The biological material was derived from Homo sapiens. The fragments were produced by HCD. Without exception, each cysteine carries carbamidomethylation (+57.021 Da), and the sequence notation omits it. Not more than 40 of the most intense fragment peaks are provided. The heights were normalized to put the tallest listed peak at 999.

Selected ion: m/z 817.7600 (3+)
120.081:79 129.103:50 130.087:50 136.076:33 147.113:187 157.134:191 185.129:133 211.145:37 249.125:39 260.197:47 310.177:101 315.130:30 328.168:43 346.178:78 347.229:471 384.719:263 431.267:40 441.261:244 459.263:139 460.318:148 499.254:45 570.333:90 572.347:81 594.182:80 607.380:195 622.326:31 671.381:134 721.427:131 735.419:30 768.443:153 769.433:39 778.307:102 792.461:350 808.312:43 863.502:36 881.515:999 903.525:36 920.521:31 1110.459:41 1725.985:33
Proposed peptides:
1) CGKTLLAKAIAN(+0.98)ECQANFISIK, probability 0.80
2) CGKTLLAKAIANECQANFISIK at M+1, probability 0.05
From protein: Transitional endoplasmic reticulum ATPase (VCP, P55072)
Fragment assignments for the first candidate:
  147.113 y1
  260.197 y2
  347.229 y3
  460.318 y4
  607.380 y5
  721.427 y6
  792.461 y7
  920.521 y8
  129.103 y1-H2O
  130.087 y1-NH3
  120.081 imm(F)